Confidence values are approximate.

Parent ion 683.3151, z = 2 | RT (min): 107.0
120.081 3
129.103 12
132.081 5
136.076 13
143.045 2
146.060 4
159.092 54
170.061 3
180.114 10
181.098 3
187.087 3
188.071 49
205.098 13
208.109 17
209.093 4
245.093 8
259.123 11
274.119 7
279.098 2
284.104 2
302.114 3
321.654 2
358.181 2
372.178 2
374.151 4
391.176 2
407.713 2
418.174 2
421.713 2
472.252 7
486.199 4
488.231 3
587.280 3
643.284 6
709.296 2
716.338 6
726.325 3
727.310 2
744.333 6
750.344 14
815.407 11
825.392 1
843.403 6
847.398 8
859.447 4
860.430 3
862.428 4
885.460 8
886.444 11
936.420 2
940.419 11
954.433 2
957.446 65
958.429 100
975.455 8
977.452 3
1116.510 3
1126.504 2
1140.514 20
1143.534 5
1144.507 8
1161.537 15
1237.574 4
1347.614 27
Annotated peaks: 205.098 [y1 +W]; 391.176 [y2 +W]; 862.428 [y6]; 977.452 [y7 +D]; 1140.514 [y8 +Y]; 1237.574 [y9 +P]; 860.430 [b7]; 975.455 [b8 +D]; 488.231 [b8 2+]; 1161.537 [b9 +W]; 187.087 [y1-H2O]; 208.109 [b2-H2O]; 209.093 [b2-NH3]; 486.199 [b4-H2O]; 643.284 [b5-NH3]; 321.654 [b5-H2O 2+]; 744.333 [b6-NH3]; 372.178 [b6-H2O 2+]; 843.403 [b7-NH3]; 421.713 [b7-H2O 2+]; 957.446 [b8-H2O]; 958.429 [b8-NH3]; 1143.534 [b9-H2O]; 1144.507 [b9-NH3]; 274.119 [int(DW-CO)]; 279.098 [int(YD)]; 302.114 [int(DW)]; 472.252 [int(DRTV)]; 136.076 [imm(Y)]; 159.092 [imm(W)]
Sequence: QPYDRTVDWW - confident, 99%
Modified residues: none
Molecular formula: C64H84N16O18
Explained intensity: 62%
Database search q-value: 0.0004
Order taken from the database: R5-V7

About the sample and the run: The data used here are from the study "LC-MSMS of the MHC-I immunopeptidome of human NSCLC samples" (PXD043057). This sample is of Homo sapiens origin. Protease treatment was omitted before the peptides were measured. Note that the instrument was orbitrap.